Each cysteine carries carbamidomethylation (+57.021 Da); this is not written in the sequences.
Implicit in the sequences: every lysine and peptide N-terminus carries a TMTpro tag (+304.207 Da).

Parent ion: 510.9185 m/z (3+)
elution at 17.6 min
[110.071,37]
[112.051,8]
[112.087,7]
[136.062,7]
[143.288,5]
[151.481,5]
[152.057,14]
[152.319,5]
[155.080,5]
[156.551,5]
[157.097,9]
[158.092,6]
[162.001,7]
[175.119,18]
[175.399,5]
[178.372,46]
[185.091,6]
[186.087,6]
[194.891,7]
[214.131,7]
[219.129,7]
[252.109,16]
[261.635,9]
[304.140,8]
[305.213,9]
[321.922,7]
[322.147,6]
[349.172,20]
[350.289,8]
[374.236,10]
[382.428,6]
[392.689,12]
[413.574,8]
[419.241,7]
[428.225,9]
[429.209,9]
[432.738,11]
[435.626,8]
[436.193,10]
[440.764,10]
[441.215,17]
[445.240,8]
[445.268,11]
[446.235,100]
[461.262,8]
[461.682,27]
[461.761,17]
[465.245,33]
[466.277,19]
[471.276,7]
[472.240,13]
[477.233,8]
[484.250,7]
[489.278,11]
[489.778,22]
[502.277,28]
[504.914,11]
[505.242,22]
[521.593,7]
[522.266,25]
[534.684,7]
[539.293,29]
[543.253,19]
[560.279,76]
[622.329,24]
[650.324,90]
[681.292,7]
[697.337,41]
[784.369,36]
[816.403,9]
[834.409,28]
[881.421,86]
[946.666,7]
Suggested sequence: CGQPSHNPSSR (confidence 99%)
Formula: C55[13C]7H100N20[15N]2O21S; Monoisotopic mass: 1529.7330 Da; Error: +0.5 ppm; Explained intensity: 63%; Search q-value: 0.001; Precursor neutral mass: 1529.734 Da; Cleavage: one end was not made by the enzyme
Fragment assignments:
imm(H) 110.07
imm(R-NH3) 112.09
internal PS-CO 157.10
y1-NH3 158.09
y1 175.12
internal PS 185.09
internal GQ 186.09
internal HN 252.11
tag ion 305.21
y6^2+ 349.17
y7^2+ 392.69
y4-H2O 428.23
y4-NH3 429.21
internal PSHN 436.19
y8^2+ 441.22
y4 446.24
b1 465.25
b6-H2O^2+ 477.23
precursor-H2O^3+ 504.91
y9^2+ 505.24
b2 522.27
b7^2+ 543.25
y5 560.28
a3 622.33
b3 650.32
y6 697.34
y7 784.37
b5-H2O 816.40
b5 834.41
y8 881.42

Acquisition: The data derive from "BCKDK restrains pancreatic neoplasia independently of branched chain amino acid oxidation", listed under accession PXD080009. Sample origin: Mus musculus. Sample conditions: material: pancreas tissue; extract: phosphopeptide enrichment (Fe-NTA). Digestion protease: trypsin. How were the spectra acquired? On Orbitrap Fusion Lumos, using HCD.